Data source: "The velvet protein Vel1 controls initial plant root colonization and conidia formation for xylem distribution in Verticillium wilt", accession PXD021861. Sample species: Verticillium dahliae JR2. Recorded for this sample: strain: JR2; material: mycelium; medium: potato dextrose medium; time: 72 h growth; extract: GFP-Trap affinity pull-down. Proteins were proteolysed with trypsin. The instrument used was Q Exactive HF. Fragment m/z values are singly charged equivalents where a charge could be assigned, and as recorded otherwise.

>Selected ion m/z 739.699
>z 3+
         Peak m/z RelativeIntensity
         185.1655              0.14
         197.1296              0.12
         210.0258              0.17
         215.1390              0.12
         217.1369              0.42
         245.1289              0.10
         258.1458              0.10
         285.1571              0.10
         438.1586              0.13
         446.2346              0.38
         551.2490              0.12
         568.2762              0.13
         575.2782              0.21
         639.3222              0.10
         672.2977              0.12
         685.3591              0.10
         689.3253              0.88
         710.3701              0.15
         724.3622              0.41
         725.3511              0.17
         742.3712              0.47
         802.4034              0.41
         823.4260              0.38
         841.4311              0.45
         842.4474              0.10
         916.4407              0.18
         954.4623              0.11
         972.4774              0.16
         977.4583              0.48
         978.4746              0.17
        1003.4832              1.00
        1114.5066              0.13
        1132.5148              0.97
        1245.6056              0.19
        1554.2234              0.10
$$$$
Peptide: QGEASIVGVMIESNINEGNQK
Est. probability: 99%
Modifications: none
Chemical formula: C91H153N27O35S
Monoisotopic mass: 2216.0743 Da
Matched intensity: 79%
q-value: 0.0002
Measured neutral mass: 2216.075 Da
Order taken from the database: Q1-V7, G18-K21
Matched peaks: 1003.4832 (y9+) | 1132.5148 (y10+) | 689.3253 (y6+) | 742.3712 (b8+) | 841.4311 (b9+) | 217.1369 (int(MI-CO)) | 724.3622 (b8-H2O+) | 802.4034 (y7+) | 823.4260 (b9-H2O+) | 446.2346 (y4+) | 575.2782 (y5+) | 1245.6056 (y11+) | 916.4407 (y8+) | 725.3511 (b8-NH3+) | 972.4774 (b10+) | 1114.5066 (y10-H2O+) | 568.2762 (b6-H2O+) | 672.2977 (y6-NH3+) | 954.4623 (b10-H2O+) | 685.3591 (b7+) | 245.1289 (int(MI)) | 258.1458 (y2-NH3+)